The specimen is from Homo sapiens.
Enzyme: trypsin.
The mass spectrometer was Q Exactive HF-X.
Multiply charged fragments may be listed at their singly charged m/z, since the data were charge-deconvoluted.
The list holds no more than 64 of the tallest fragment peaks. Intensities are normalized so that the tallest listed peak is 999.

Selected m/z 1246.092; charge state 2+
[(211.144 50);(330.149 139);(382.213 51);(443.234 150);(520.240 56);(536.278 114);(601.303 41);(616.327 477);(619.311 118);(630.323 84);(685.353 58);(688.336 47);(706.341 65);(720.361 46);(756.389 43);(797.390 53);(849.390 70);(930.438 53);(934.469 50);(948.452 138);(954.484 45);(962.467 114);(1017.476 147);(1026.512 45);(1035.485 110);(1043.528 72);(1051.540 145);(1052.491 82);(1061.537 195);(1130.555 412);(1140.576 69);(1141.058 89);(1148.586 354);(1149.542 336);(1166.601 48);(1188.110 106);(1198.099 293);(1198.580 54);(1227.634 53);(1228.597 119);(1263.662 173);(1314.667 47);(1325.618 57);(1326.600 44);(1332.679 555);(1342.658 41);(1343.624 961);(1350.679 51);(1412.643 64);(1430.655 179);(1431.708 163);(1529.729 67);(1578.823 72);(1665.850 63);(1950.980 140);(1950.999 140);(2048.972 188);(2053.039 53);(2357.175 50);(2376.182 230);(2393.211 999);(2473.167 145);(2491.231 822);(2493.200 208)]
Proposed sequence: IPMTPTSSFVSPPPPTAS(ph)PHSNR(+6)
Posterior probability: 99%
Matched intensity: 46%
Backbone bonds with an ion: 7 of 22
Precursor neutral mass: 2490.169 Da
Peak labels: 382.213 is y3; 616.327 is y5; 1343.624 is y12; 1430.655 is y13; 1529.729 is y14; 2048.972 is y19; 211.144 is b2; 443.234 is b4; 962.467 is b9; 1061.537 is b10; 685.353 is y6-H3PO4; 756.389 is y7-H3PO4; 954.484 is y9-H3PO4; 1051.540 is y10-H3PO4; 1325.618 is y12-H2O; 1326.600 is y12-NH3; 1332.679 is y13-H3PO4; 1412.643 is y13-H2O; 1578.823 is y15-H3PO4; 1665.850 is y16-H3PO4; 1950.980 is y19-H3PO4; 1026.512 is y20-H3PO4^2; 1140.576 is y22-H3PO4^2; 797.390 is b8-H2O; 1043.528 is b10-H2O; 1130.555 is b11-H2O; 934.469 is a9; 330.149 is PMT internal; 520.240 is PTSSF internal; 619.311 is PTSSFV internal